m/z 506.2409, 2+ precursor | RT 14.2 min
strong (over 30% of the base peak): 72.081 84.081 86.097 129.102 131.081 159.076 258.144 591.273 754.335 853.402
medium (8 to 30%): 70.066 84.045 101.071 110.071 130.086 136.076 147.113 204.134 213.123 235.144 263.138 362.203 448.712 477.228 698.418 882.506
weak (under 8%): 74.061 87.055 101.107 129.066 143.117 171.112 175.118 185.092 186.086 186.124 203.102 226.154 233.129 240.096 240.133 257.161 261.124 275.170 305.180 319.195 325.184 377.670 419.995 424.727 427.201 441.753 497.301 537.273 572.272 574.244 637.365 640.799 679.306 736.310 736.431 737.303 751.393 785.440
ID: SAVYNDGTGK [0.99]
PTMs: none
Molecular formula: C42H66N12O17
Monoisotopic mass: 1010.4669 Da
Bond coverage: 8 of 9
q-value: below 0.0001
Measured neutral mass: 1010.467 Da
Residues the ladder does not order: S1-A2
Annotated peaks: 147.113 y1+, 204.134 y2+, 305.180 y3+, 362.203 y4+, 477.228 y5+, 591.273 y6+, 754.335 y7+, 377.670 y7++, 853.402 y8+, 427.201 y8++, 159.076 b2+, 258.144 b3+, 129.102 y1-H2O+, 130.086 y1-NH3+, 186.124 y2-H2O+, 574.244 y6-NH3+, 737.303 y7-NH3+, 240.133 b3-H2O+, 131.081 a2+, 143.117 int. AV-CO, 171.112 int. AV, 235.144 int. VY-CO, 263.138 int. VY, 72.081 imm V, 74.061 imm T, 84.081 imm K-NH3, 87.055 imm N, 101.107 imm K, 136.076 imm Y

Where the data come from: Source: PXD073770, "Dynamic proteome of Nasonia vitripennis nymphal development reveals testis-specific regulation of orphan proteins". Taxonomy: Nasonia vitripennis. Peptides were generated by digestion with trypsin. Source instrument: Q Exactive HF.